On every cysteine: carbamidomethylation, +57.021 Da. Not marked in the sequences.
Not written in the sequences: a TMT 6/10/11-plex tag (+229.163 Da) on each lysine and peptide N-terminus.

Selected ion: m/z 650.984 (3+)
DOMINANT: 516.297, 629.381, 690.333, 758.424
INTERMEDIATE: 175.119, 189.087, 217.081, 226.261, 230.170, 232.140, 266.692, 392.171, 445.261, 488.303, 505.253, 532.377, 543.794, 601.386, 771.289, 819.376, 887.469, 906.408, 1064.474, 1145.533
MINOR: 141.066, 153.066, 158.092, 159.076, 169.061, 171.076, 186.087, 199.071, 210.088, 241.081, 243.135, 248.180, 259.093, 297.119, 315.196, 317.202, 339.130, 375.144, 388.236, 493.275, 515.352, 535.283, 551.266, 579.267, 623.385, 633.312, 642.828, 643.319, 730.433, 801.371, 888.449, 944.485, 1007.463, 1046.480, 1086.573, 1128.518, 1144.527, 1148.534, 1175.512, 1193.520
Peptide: SAGALEEGTSEGQLCGR, probability 0.99
Modified residues: only the fixed ones; Molecular formula: C75[13C]4H132N23[15N]O31S; Theoretical neutral mass: 1949.9316 Da; Backbone bonds with an ion: 16 of 16; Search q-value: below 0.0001; Species: Homo sapiens; Measured neutral mass: 1949.930 Da; Order not fixed by the main ion series: none
Assignments:
175.12: y1
232.14: y2
392.17: y3
505.25: y4
633.31: y5
690.33: y6
819.38: y7
906.41: y8
1007.46: y9
1064.47: y10
1193.52: y11
317.20: b1
388.24: b2
445.26: b3
516.30: b4
629.38: b5
758.42: b6
887.47: b7
944.49: b8
158.09: y1-NH3
375.14: y3-NH3
801.37: y7-H2O
1175.51: y11-H2O
488.30: a4
601.39: a5
730.43: a6
141.07: int(GT-H2O)
159.08: int(GT)
171.08: int(TS-H2O)
186.09: int(GQ)
189.09: int(TS)
199.07: int(SE-H2O)
217.08: int(SE)
241.08: int(EE-H2O)
243.14: int(LE)
259.09: int(EE)
230.17: tag ion

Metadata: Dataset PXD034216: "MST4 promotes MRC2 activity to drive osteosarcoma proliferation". The sample was prepared from Homo sapiens. Sample conditions: strain: SaOS-2; material: osteosarcoma cells; tmt mix: MST4 overexpression and empty vector control, three replicates each. For digestion, trypsin was used. Measured on Orbitrap Fusion (HCD).